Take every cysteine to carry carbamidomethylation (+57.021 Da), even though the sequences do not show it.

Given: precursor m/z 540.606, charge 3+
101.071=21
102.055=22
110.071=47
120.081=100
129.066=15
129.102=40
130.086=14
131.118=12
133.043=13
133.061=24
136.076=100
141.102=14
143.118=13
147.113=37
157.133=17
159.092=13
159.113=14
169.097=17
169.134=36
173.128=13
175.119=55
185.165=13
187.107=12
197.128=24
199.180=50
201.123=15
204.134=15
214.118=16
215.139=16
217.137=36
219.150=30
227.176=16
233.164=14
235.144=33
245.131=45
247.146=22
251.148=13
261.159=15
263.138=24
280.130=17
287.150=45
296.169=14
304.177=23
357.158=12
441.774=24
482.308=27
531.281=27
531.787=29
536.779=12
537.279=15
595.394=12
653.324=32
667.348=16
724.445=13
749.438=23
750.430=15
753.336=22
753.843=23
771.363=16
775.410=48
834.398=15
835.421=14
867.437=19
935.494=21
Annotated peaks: immonium E = 102.055; immonium H = 110.071; immonium Y = 136.076; y1 = 175.119; b2 = 251.148; y5 = 653.324; b6 = 771.363
Sequence: IHYVEEPVSDYIR - 0.90
Calculated mass: 1618.7991 Da
Explained intensity: 18%
Backbone bonds with an ion: 4 of 12
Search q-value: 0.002
Order taken from the database: I1-H2, Y3-E6, P7-V8, S9-I12

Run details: Species of origin: Arabidopsis thaliana. Proteins were digested with trypsin. Instrument: LTQ, HCD.